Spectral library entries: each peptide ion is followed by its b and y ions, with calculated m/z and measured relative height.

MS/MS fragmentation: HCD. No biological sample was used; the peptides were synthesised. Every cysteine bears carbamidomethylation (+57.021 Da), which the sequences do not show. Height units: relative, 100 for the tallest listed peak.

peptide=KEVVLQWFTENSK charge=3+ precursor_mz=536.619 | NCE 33
578.278	100 = y5+
725.346	71 = y6+
456.282	66 = b4+
569.366	56 = b5+
697.424	43 = b6+
911.426	31 = y7+
348.188	30 = y3+
477.230	25 = y4+
357.213	18 = b3+
258.145	12 = b2+
883.504	12 = b7+
234.145	12 = y2+
363.177	9 = y6++
147.113	5 = y1+
289.643	4 = y5++
285.186	4 = b5++
456.217	2 = y7++
349.216	2 = b6++
442.255	1 = b7++
1039.484	1 = y8+
520.246	1 = y8++
1030.572	1 = b8+

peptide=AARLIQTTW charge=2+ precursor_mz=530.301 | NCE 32
205.097	100 = y1+
855.505	62 = b8+
653.409	54 = b6+
525.351	32 = b5+
306.145	31 = y2+
754.457	30 = b7+
299.183	7 = b3+
412.267	6 = b4+
327.208	5 = b6++
377.732	4 = b7++
535.251	3 = y4+
407.193	2 = y3+
917.520	1 = y7+
143.081	1 = b2+

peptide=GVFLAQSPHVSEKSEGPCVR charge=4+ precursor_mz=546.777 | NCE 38
588.292	100 = y5+
741.362	84 = y13++
1148.536	76 = y10+
692.836	75 = y12++
804.367	73 = y7+
157.097	56 = b2+
784.878	52 = y14++
175.119	48 = y1+
884.426	44 = y16++
717.335	41 = y6+
531.271	34 = y4+
624.306	32 = y11++
932.462	31 = y8+
1247.605	27 = y11+
304.166	23 = b3+
462.226	22 = y12+++
574.772	19 = y10++
1061.504	13 = y9+
589.953	13 = y16+++
274.187	12 = y2+
848.907	12 = y15++
266.139	11 = y4++
466.735	10 = y8++
434.218	6 = y3+
566.274	5 = y15+++

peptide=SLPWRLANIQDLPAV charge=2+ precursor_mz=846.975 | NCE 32
286.176	100 = y3+
1294.690	72 = b11+
1407.774	36 = b12+
1051.605	8 = b9+
189.123	7 = y2+
1179.663	7 = b10+
938.521	7 = b8+
824.478	7 = b7+
201.123	6 = b2+
399.260	5 = y4+
640.357	3 = b5+
647.849	3 = b11++
590.335	3 = b10++
1492.827	2 = y13+
753.441	2 = b6+
298.176	1 = b3+
1209.695	1 = y11+
642.346	1 = y6+
118.086	1 = y1+
704.391	1 = b12++
526.306	1 = b9++
469.764	1 = b8++

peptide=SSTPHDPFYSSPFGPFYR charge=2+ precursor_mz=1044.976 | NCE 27
907.420	100 = y15++
1464.695	58 = y12+
625.258	40 = b6+
883.446	14 = y7+
957.944	13 = y16++
1579.722	11 = y13+
1057.510	10 = y9+
510.231	9 = b5+
858.894	9 = y14++
1220.573	8 = y10+
1032.442	7 = b9+
970.478	7 = y8+
175.119	6 = y1+
639.325	3 = y5+
1119.474	3 = b10+
1716.781	3 = y14+
869.379	3 = b8+
790.364	2 = y13++
1367.642	2 = y11+
582.303	2 = y4+

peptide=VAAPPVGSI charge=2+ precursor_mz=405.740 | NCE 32
132.102	100 = y1+
171.113	72 = b2+
219.134	54 = y2+
569.329	43 = y6+
436.255	36 = b5+
339.203	27 = b4+
592.345	21 = b7+
242.150	15 = b3+
472.277	12 = y5+
679.377	9 = b8+
276.155	9 = y3+
535.324	6 = b6+

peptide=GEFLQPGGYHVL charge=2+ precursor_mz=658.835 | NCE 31
742.388	100 = y7+
334.140	49 = b3+
187.071	17 = b2+
447.224	11 = b4+
368.229	11 = y3+
983.531	7 = y9+
645.336	6 = y6+
870.447	5 = y8+
132.102	3 = y1+
575.282	3 = b5+
593.288	3 = b11++
1130.599	2 = y10+
531.293	2 = y4+

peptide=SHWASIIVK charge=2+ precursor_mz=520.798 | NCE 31
225.098	100 = b2+
816.498	79 = y7+
630.419	24 = y6+
477.282	21 = y8++
147.113	20 = y1+
411.178	18 = b3+
246.181	17 = y2+
795.415	16 = b7+
682.331	16 = b6+
482.215	7 = b4+
559.381	7 = y5+
569.247	7 = b5+
359.265	6 = y3+
894.483	3 = b8+
472.349	2 = y4+
398.211	1 = b7++

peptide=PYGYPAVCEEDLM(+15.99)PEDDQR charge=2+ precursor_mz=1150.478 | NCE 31
759.327	100 = y6+
318.145	86 = b3+
303.178	72 = y2+
481.208	55 = b4+
261.123	32 = b2+
910.377	30 = y15++
649.298	24 = b6+
748.366	21 = b7+
418.204	20 = y3+
906.362	20 = y7+
1019.446	16 = y8+
533.231	13 = y4+
1020.420	11 = y17++
1552.589	11 = y12+
1134.473	10 = y9+
991.909	8 = y16++
175.119	8 = y1+
1263.516	8 = y10+
578.261	7 = b5+
1819.747	7 = y15+
908.397	6 = b8+
1392.558	3 = y11+
1541.629	3 = b13+
1394.593	2 = b12+
1281.509	2 = b11+
1037.440	2 = b9+
1651.657	2 = y13+

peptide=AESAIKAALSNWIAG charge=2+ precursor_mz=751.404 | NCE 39
201.087	100 = b2+
1056.568	86 = b11+
359.156	77 = b4+
742.409	63 = b8+
472.240	55 = b5+
671.372	55 = b7+
288.119	37 = b3+
855.493	32 = b9+
942.525	22 = b10+
147.076	21 = y2+
600.335	18 = b6+
621.828	13 = b12++
1242.648	12 = b12+
260.160	10 = y3+

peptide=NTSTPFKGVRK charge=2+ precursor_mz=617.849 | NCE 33
831.520	100 = y7+
216.098	38 = b2+
1019.600	37 = y9+
416.264	23 = y7++
932.568	18 = y8+
459.304	16 = y4+
560.827	10 = y10++
466.787	10 = y8++
587.399	9 = y5+
734.467	8 = y6+
510.303	8 = y9++
147.113	5 = y1+
544.796	4 = b10++
303.214	3 = y2+
303.130	2 = b3+
367.737	1 = y6++
1120.647	1 = y10+
404.178	1 = b4+